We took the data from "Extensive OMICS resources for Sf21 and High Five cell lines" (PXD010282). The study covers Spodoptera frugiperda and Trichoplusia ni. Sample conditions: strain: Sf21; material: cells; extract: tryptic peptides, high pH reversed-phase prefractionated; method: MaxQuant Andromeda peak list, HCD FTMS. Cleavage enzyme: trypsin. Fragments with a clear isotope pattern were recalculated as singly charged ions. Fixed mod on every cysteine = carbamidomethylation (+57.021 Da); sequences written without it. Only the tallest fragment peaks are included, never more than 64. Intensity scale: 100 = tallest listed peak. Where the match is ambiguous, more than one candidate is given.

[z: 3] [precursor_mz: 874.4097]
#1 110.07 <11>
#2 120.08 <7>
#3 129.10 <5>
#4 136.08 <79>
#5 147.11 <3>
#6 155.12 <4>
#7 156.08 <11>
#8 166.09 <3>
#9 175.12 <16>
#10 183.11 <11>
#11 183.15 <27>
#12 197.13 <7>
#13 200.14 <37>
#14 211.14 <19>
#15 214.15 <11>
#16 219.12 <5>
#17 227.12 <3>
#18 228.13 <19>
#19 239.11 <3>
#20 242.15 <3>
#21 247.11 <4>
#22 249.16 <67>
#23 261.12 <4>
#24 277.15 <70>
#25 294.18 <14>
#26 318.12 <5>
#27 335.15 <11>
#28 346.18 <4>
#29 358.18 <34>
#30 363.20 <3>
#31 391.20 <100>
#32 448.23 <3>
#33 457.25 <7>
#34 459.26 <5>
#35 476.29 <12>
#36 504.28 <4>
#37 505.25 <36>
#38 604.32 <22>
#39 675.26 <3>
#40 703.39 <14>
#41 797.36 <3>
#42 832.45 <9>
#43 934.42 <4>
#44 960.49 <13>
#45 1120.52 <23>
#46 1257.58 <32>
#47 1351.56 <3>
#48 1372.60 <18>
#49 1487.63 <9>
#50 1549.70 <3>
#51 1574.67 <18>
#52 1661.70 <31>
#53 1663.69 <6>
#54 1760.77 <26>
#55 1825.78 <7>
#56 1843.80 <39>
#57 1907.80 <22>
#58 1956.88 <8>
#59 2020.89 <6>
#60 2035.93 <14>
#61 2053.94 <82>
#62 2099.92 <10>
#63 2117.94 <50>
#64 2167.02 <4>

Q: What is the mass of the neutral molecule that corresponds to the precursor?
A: 2620.207 Da, which is the difference m/z − 1.00728 multiplied by 3.

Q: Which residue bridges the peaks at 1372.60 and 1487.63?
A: It works out to 115.03, which fits aspartate (D) (residue mass 115.03).

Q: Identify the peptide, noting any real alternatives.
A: YLNIPIM[Oxidation]VSSDDHCQEVVGLCR [0.99]

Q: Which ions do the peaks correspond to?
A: 391.20 (b3) | 2053.94 (y18-CH4SO) | 136.08 (Imm-Y) | 277.15 (b2) | 249.16 (a2) | 2117.94 (y18) | 1843.80 (y16-CH4SO) | 200.14 (LN-CO internal) | 505.25 (y4) | 358.18 (PIM[Oxidation] internal) | 1257.58 (y10) | 183.15 (IP-CO internal) | 1760.77 (y15) | 1120.52 (y9) | 604.32 (y5) | 1907.80 (y16) | 228.13 (LN internal) | 211.14 (IP internal) | 1574.67 (y13) | 1372.60 (y11) | 175.12 (y1) | 703.39 (y6) | 960.49 (y8) | 476.29 (a4) | 335.15 (y2) | 110.07 (Imm-H) | 2099.92 (b18-NH3) | 1487.63 (y12) | 1956.88 (y17-CH4SO) | 457.25 (PIM[Oxidation]V internal) | 2020.89 (y17) | 318.12 (y2-NH3) | 219.12 (M[Oxidation]V-CO internal) | 504.28 (b4) | 247.11 (M[Oxidation]V internal) | 2167.02 (y19-CH4SO) | 261.12 (IM[Oxidation] internal) | 448.23 (y3) | 363.20 (a3)

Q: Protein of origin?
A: Constitutive coactivator of PPAR-gamma-like protein 1 isoform X11 (LOC118262160, A0A9R0E2I7, Spodoptera frugiperda), residues 142 to 163; number of other genes with the same peptide: 1.

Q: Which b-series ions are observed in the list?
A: b2, b3 and b4.

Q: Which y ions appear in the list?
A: y1, y2, y3, y4, y5, y6, y8, y9, y10, y11, y12, y13, y15, y16, y17 and y18.

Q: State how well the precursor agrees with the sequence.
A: Computed m/z 874.4101, giving -0.4 ppm error.